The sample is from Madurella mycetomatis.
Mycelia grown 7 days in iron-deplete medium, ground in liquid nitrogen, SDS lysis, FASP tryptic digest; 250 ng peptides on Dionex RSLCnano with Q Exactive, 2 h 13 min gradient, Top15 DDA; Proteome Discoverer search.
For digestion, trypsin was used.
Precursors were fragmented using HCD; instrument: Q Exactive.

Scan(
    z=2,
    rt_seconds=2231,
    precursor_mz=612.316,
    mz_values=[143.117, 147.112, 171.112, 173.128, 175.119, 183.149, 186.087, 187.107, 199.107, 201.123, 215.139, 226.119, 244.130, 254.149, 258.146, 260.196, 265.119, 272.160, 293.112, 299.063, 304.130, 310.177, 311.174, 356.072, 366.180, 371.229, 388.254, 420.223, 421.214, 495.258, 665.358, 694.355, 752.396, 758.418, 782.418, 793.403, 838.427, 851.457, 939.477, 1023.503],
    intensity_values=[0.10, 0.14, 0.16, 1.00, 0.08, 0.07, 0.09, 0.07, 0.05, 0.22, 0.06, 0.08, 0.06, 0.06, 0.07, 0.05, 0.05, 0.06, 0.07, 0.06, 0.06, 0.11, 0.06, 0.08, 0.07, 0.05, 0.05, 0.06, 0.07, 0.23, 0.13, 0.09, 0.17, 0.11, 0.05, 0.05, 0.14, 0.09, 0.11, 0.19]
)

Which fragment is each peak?
a(2) (173.128) | y(4) (495.258) | b(2) (201.123) | y(10) (1023.503) | y(7) (752.396) | internal-IG (171.112) | y(1) (147.112) | y(6) (665.358) | y(2) (310.177) | internal-IG-CO (143.117) | internal-GQ (186.087) | y(8) (851.457) | internal-VSG-H2O (226.119) | internal-VS (187.107) | y(3)-NH3 (421.214) | b(3) (258.146) | internal-VSG (244.130) | y(3)-H2O (420.223)

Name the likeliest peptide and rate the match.
1) SIGDVSGLGQYK [near certain, 99%]

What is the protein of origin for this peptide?
Ubiquitin-activating enzyme E1 1 (MMYC01_204846, A0A175W5A8), residues 255 to 266.